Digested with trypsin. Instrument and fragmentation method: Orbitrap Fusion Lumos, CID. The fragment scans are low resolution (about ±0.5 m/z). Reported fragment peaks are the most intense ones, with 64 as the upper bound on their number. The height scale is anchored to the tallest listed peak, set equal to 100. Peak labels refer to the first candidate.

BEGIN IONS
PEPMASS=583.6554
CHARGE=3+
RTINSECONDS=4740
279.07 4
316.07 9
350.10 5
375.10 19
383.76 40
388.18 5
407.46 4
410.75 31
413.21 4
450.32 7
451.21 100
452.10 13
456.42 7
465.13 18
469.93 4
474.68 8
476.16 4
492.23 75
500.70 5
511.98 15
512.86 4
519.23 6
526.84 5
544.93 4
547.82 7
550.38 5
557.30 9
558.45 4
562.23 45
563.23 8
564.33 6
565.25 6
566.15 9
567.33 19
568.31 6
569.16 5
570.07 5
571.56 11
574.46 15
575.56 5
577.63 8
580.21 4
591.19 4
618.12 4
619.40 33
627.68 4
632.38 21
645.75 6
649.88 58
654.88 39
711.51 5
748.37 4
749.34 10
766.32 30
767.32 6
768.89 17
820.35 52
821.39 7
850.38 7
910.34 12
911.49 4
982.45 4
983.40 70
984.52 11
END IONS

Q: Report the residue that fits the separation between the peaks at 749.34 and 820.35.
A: Difference 71.01, in line with alanine (A) (residue mass 71.04).

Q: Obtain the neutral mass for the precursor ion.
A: The value is 1747.944 Da, the product of (m/z − 1.00728) and 3.

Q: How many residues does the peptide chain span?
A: It contains 9 residues.

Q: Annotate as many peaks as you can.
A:
m/z 451.21: y1
m/z 580.21: y2
m/z 766.32: y3
m/z 383.76: y3²⁺
m/z 465.13: y4²⁺
m/z 500.70: y5²⁺
m/z 566.15: y6²⁺
m/z 749.34: b4
m/z 375.10: b4²⁺
m/z 820.35: b5
m/z 410.75: b5²⁺
m/z 983.40: b6
m/z 492.23: b6²⁺
m/z 649.88: b8²⁺
m/z 562.23: y2-H2O
m/z 748.37: y3-H2O
m/z 982.45: y5-H2O
m/z 557.30: y6-H2O²⁺
m/z 452.10: y1 M+1
m/z 767.32: y3 M+1
m/z 821.39: b5 M+1
m/z 984.52: b6 M+1

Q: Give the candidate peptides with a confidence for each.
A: (tmtpro)-EALMAYWEK(tmtpro)
Posterior probability: 99%

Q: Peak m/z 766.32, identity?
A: You are looking at y3 at m/z 766.32, which corresponds to the last 3 residues (WEK), charge 1+.

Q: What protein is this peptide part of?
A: Leiomodin-2 (LMOD2, Q6P5Q4), residues 67 to 75.

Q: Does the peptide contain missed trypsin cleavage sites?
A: Zero missed sites.